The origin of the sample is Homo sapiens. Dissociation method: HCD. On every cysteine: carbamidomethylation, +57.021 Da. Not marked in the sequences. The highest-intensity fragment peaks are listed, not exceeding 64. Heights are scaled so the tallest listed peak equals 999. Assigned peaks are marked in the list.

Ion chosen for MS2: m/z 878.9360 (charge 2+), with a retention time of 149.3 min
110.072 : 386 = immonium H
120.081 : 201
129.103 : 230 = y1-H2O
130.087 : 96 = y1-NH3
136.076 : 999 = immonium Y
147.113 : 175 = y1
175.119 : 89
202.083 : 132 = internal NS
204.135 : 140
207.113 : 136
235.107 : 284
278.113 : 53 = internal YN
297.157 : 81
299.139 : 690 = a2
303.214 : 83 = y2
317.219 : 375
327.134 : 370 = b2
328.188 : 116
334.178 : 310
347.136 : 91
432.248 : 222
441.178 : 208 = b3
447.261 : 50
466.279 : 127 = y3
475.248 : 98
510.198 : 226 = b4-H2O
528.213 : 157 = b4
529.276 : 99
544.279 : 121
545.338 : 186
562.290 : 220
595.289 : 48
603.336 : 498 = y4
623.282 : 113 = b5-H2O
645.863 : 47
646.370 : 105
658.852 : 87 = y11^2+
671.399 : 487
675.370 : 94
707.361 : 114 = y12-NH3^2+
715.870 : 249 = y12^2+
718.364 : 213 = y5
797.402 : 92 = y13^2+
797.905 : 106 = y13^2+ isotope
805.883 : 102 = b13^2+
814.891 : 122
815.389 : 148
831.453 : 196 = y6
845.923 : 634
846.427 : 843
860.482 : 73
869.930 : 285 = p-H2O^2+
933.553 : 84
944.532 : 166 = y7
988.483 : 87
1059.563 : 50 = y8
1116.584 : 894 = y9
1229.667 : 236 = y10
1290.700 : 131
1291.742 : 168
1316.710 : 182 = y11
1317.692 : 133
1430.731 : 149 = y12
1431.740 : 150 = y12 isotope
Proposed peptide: YYNSIGDIIDHYRK
Match confidence: confident
Other candidates: none
Chemical formula: C80H117N21O24; Theoretical neutral mass: 1755.8580 Da; Matched intensity: 56%; Backbone bonds with an ion: 13 of 13; Protein: Ras GTPase-activating protein 1 (RASA1, P20936); Residues: 415-428; Taxon: Homo sapiens; Precursor neutral mass: 1755.857 Da